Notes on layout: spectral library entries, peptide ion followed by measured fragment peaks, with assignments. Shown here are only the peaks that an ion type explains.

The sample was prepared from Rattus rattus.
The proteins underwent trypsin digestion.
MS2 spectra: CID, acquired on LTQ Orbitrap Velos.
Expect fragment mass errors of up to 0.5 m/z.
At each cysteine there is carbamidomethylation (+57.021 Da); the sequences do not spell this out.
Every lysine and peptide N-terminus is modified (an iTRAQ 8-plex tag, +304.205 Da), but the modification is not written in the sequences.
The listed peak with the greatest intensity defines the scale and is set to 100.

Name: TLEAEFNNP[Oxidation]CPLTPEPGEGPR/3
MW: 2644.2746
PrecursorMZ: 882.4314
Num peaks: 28
419.9 3 y8 2+
470.3 3 y9 2+
575.6 3 y11 2+
612.4 26 y6
613.3 4 y6 isotope
648.5 4 b3
712.1 17 y13 2+
719.5 4 b4
838.5 100 y8
839.5 39 y8 isotope
848.5 9 b5
849.7 3 b5 isotope
895.8 23 b13-H2O 2+
904.7 56 b13 2+
939.5 18 y9
940.6 5 y9 isotope
995.5 5 b6
1017.7 7 b15 2+
1109.7 6 b7
1110.6 5 b7 isotope
1149.6 6 y11
1150.7 3 y11 isotope
1206.6 2 b8-NH3
1223.7 32 b8
1224.7 14 b8 isotope
1706.8 3 b12
1808.0 3 b13
1809.0 2 b13 isotope
P(correct): 0.90